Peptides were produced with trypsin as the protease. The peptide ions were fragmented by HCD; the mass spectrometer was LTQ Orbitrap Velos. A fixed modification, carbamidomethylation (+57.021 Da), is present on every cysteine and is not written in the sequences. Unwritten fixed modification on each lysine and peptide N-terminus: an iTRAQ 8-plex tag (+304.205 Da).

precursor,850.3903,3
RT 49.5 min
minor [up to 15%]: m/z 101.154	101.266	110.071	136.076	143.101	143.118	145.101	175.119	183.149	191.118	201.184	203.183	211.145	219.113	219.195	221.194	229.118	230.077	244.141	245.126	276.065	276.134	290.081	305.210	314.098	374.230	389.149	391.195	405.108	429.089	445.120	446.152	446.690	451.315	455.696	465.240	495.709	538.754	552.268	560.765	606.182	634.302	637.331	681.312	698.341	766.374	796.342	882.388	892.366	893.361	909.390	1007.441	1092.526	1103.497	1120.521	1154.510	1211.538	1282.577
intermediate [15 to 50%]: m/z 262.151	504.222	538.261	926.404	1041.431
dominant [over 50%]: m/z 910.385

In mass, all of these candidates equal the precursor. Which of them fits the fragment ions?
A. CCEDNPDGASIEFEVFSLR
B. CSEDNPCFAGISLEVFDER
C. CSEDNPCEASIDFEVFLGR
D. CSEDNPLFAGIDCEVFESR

Best fit: D
The number of matched b and y ions is 2 for A, 7 for B, 7 for C and 18 for D.

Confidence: firm, 99%
Assignments:
m/z 910.39: b5
m/z 1041.43: y8
m/z 926.40: y7
m/z 262.15: y2
m/z 538.26: y4
m/z 796.34: b4
m/z 465.24: b1
m/z 637.33: y5
m/z 1120.52: b7
m/z 1211.54: y10
m/z 183.15: internal PL-CO
m/z 681.31: b3
m/z 391.20: y3
m/z 175.12: y1
m/z 893.36: b5-NH3
m/z 244.14: y2-H2O
m/z 766.37: y6
m/z 446.15: internal SEDN
m/z 1007.44: b6
m/z 552.27: b2
m/z 892.37: b5-H2O
m/z 405.11: internal DCE
m/z 230.08: internal DN
m/z 276.13: internal FAG
m/z 305.21: cleaved tag
m/z 211.15: internal PL
m/z 276.07: internal DC
m/z 1282.58: y11
m/z 219.11: internal FA
m/z 1092.53: a7
m/z 290.08: internal CE
m/z 1154.51: y9
m/z 191.12: internal FA-CO
m/z 389.15: internal IDC
m/z 882.39: a5
m/z 245.13: y2-NH3
m/z 1103.50: b7-NH3
m/z 229.12: internal ID